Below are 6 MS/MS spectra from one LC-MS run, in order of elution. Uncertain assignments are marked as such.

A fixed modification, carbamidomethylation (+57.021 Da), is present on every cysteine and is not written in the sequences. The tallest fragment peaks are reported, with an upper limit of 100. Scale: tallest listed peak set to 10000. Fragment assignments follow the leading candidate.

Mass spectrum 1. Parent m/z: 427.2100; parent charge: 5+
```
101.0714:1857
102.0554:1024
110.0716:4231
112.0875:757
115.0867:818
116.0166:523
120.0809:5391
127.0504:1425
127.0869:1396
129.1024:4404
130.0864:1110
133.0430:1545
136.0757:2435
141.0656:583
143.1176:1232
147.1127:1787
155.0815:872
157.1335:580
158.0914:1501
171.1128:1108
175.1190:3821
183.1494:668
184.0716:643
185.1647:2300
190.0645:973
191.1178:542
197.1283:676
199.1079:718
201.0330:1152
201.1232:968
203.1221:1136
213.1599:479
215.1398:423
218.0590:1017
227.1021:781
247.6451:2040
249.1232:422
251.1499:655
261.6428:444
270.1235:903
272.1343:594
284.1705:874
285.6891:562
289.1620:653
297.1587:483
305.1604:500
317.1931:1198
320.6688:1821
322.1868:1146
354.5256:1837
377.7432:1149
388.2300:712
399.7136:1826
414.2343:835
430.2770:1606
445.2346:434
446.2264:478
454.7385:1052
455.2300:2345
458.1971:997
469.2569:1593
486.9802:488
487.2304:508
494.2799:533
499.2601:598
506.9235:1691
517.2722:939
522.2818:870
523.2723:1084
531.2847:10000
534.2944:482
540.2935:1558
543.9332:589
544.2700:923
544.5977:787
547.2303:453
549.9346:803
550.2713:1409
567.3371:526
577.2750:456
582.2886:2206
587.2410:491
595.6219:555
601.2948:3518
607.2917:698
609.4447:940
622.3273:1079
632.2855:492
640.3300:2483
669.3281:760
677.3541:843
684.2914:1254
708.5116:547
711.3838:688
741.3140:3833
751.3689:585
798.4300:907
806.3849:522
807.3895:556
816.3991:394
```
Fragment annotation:
ion	m/z
y1	175.1190
y2	322.1868
y3	469.2569
y4	540.2935
y5	677.3541
y8^2	531.2847
y8^3	354.5256
y12^3	506.9235
y13^3	549.9346
y14^3	582.2886
y15^3	601.2948
b2	171.1128
y1-NH3	158.0914
y2-NH3	305.1604
y4-NH3	523.2723
y8-H2O^2	522.2818
y12-NH3^2	751.3689
a2	143.1176
int(GERD)	458.1971
int(PEGERD)	684.2914
E immonium	102.0554
H immonium	110.0716
R-NH3 immonium	112.0875
F immonium	120.0809
C(cam) immonium	133.0430
y13^3 13C	550.2713
Hits: {"LGCGPEGERDVREHAFFR": "near certain"}

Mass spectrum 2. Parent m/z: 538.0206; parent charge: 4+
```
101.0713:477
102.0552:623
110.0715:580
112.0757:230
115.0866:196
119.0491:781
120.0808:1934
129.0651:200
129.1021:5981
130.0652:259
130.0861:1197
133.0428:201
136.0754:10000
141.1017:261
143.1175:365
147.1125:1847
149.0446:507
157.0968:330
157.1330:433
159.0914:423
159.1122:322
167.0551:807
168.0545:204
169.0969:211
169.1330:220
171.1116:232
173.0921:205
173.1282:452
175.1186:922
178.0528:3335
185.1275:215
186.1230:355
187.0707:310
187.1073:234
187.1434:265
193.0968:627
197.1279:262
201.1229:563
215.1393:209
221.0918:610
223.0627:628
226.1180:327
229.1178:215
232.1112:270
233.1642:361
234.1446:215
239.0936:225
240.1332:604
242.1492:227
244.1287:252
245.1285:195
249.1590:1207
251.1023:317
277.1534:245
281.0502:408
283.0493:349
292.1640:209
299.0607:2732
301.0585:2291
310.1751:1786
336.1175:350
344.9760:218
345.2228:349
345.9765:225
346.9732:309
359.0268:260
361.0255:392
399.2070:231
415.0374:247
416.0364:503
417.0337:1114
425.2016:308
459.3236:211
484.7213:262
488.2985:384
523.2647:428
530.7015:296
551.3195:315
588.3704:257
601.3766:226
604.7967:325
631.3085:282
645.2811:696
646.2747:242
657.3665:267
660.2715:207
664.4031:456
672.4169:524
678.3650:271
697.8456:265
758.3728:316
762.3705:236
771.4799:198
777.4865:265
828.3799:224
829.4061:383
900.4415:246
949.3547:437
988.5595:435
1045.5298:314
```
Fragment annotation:
ion	m/z
y1	147.1125
y2	310.1751
y3	425.2016
y5	645.2811
y6	758.3728
y7	829.4061
y8	900.4415
b2	221.0918
y1-H2O	129.1021
y1-NH3	130.0861
a2	193.0968
a3	292.1640
int(ALG)	242.1492
int(GYD)	336.1175
E immonium	102.0552
Y immonium	136.0754
W immonium	159.0914
Hits: {"YGVEKDKWDKAALGYDYK": "very likely"}

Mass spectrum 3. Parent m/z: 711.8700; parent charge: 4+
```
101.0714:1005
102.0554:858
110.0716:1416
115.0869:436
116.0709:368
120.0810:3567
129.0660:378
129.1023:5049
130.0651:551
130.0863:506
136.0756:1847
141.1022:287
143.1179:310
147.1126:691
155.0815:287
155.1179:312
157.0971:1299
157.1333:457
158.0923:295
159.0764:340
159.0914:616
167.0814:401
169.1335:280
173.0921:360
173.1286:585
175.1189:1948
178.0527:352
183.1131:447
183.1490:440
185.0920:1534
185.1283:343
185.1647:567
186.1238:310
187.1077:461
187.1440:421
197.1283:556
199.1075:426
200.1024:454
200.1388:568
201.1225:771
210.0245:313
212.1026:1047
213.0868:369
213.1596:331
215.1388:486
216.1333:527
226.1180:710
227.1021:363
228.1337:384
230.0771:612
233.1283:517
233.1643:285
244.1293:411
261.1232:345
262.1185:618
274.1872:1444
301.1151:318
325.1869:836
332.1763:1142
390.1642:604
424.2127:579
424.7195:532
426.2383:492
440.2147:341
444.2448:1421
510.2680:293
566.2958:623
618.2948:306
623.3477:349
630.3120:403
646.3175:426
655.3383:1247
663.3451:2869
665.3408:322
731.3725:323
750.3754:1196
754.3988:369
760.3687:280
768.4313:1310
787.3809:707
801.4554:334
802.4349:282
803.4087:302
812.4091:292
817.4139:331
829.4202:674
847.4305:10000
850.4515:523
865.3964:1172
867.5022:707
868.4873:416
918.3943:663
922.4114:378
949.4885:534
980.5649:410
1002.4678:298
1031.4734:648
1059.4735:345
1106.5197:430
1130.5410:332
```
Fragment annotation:
ion	m/z
y1	175.1189
y2	274.1872
y4	566.2958
y5	663.3451
y5^2	332.1763
y6	750.3754
y7	847.4305
y7^2	424.2127
b2	201.1225
b4	444.2448
b6	655.3383
b7	768.4313
b8	867.5022
b9	980.5649
b18^2	949.4885
y1-NH3	158.0923
y5-NH3	646.3175
y7-H2O	829.4202
b2-H2O	183.1131
b4-H2O	426.2383
b8-NH3	850.4515
a2	173.1286
int(AT-H2O)	155.0815
int(PS-CO)	157.0971
int(IA-CO)	157.1333
int(PS-H2O)	167.0814
int(VP-CO)	169.1335
int(AT)	173.0921
int(PS)	185.0920
int(IA)	185.1283
int(IV-CO)	185.1647
int(VP)	197.1283
int(AK)	200.1388
int(PN)	212.1026
int(DP)	213.0868
int(IV)	213.1596
int(SK)	216.1333
int(NI)	228.1337
int(ND)	230.0771
int(PY-CO)	233.1283
int(KD)	244.1293
int(PY)	261.1232
int(AND)	301.1151
int(PNI)	325.1869
int(PYE)	390.1642
int(DPNI)	440.2147
E immonium	102.0554
Y immonium	136.0756
Hits: {"LSKDPNIVIAKMDATANDVPSPYEVR as its M+1 isotope": "very likely"}

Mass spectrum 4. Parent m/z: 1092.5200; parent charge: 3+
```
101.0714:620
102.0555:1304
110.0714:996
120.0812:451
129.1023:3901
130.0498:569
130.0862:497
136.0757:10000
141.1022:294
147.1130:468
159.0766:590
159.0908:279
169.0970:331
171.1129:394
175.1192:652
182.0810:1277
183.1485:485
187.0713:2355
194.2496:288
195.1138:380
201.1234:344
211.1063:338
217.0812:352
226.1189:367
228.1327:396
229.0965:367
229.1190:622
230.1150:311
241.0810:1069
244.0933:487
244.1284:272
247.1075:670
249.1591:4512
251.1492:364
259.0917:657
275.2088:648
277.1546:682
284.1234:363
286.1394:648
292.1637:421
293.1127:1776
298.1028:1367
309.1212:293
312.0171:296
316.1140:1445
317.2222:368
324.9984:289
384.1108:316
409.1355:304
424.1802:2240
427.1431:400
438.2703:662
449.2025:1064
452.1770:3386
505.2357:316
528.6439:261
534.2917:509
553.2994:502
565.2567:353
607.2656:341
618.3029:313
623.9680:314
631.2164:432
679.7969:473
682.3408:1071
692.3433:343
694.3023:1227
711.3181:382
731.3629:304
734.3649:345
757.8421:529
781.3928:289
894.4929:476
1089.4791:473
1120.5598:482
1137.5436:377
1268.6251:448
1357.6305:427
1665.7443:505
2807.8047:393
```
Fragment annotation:
ion	m/z
y1	147.1130
y2	275.2088
y3	438.2703
y4	553.2994
y5	682.3408
y7	894.4929
y10	1268.6251
y23^2	1357.6305
b2	277.1546
b4	449.2025
b7	734.3649
b10	1120.5598
y1-H2O	129.1023
y1-NH3	130.0862
a2	249.1591
int(LDG)	286.1394
Q immonium	101.0714
E immonium	102.0555
Y immonium	136.0757
Hits: {"YLDGLTAERTSQNSELNN[Deamidated]MQDLVEDYKK": "toss-up", "YLDGLTAERTSQNSELN[Deamidated]NMQDLVEDYKK": "long shot", "YLDGLTAERTSQN[Deamidated]SELNNMQDLVEDYKK": "long shot", "YLDGLTAERTSQ[Deamidated]NSELNNMQDLVEDYKK": "long shot"}

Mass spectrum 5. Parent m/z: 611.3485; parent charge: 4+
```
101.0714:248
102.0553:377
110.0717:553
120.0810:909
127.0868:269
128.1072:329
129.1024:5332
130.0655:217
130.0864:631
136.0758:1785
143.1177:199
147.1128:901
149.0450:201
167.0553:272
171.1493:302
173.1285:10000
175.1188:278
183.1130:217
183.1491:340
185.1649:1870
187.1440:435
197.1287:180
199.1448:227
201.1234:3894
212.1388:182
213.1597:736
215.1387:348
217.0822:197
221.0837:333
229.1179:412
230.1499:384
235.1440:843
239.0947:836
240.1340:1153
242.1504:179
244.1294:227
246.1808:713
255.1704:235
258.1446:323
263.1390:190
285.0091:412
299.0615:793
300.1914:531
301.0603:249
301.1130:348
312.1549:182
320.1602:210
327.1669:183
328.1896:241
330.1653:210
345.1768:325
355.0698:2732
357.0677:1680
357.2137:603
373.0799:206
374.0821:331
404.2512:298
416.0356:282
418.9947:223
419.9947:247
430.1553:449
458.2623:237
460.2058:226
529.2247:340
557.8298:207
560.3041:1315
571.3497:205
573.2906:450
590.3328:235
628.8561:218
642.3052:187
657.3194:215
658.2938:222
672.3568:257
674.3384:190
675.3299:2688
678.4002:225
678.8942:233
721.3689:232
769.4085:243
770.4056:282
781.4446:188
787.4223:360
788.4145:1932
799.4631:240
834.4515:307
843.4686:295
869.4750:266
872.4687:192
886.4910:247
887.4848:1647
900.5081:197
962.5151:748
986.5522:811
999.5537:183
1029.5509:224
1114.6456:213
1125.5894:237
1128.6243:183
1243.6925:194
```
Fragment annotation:
ion	m/z
y1	147.1128
y2	246.1808
y5	560.3041
y6	675.3299
y7	788.4145
y8	887.4848
y9	986.5522
y10	1114.6456
y10^2	557.8298
y11	1243.6925
y12^2	678.8942
y15^2	843.4686
b2	201.1234
b3	300.1914
b8	872.4687
y1-H2O	129.1024
y1-NH3	130.0864
y3-H2O	357.2137
y6-H2O	657.3194
y7-H2O	770.4056
y8-H2O	869.4750
b2-H2O	183.1130
a2	173.1285
int(VV-CO)	171.1493
int(LV-CO)	185.1649
int(LT-CO)	187.1440
int(LT-H2O)	197.1287
int(VV)	199.1448
int(TK-H2O)	212.1388
int(LV)	213.1597
int(LT)	215.1387
int(DT)	217.0822
int(LD)	229.1179
int(TK)	230.1499
int(EK-H2O)	240.1340
int(KD)	244.1294
int(EK)	258.1446
int(N[Deamidated]GQ)	301.1130
int(LDT-H2O)	312.1549
int(DTK-H2O)	327.1669
int(VLD)	328.1896
int(LDT)	330.1653
int(DTK)	345.1768
int(N[Deamidated]GQE)	430.1553
int(LDTK)	458.2623
int(DTKD)	460.2058
Q immonium	101.0714
E immonium	102.0553
Hits: {"SLVLDTKDLTIEKVVIN[Deamidated]GQEVK": "near certain"}

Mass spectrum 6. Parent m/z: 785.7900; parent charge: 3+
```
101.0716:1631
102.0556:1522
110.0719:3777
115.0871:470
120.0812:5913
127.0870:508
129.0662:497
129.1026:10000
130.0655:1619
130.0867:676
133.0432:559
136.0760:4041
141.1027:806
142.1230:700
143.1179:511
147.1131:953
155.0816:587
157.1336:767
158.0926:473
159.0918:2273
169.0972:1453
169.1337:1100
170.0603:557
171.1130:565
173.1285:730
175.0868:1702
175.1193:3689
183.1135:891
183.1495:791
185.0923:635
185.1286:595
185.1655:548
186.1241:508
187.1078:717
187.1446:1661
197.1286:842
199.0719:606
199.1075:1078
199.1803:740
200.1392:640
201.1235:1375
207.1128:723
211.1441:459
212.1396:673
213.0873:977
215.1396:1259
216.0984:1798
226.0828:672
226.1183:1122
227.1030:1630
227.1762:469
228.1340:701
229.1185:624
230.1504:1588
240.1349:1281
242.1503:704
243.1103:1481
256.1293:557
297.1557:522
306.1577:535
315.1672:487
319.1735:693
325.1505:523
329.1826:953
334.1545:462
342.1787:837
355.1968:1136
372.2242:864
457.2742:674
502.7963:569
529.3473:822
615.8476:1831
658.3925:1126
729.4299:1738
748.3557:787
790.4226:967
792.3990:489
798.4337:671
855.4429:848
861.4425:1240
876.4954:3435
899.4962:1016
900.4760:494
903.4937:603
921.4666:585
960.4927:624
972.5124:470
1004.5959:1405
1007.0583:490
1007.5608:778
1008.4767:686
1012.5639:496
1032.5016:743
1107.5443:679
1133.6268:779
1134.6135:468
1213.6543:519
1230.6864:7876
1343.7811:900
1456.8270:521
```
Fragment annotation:
ion	m/z
y1	175.1193
y4	529.3473
y5	658.3925
y6	729.4299
y7	876.4954
y8	1004.5959
y8^2	502.7963
y9	1133.6268
y10	1230.6864
y10^2	615.8476
y11	1343.7811
y12	1456.8270
y17^2	1007.0583
b2	215.1396
b4	457.2742
b8	899.4962
b9	1012.5639
y1-NH3	158.0926
y10-NH3	1213.6543
b2-H2O	197.1286
a2	187.1446
int(QVS-H2O)	297.1557
int(QVS)	315.1672
int(SQL)	329.1826
int(NQV)	342.1787
int(PEK)	355.1968
Q immonium	101.0716
E immonium	102.0556
F immonium	120.0812
y17^2 13C	1007.5608
Hits: {"ITKNQVSQLLPEKFAEQLIR": "very likely"}

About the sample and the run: The sample was taken from Homo sapiens. The study maps proteome changes in primary human peripheral blood mononuclear cells upon inflammatory stimulation and subsequent dexamethasone treatment. This dataset holds the cytoplasmic protein fraction of untreated control cells from three donors, each analysed as four subsamples with two runs each. Sample details: material: peripheral blood mononuclear cells; treatment: untreated control; extract: cytoplasmic proteins; method: LC-MS/MS, Q Exactive. Digestion protease: trypsin. MS2 fragmentation method: HCD.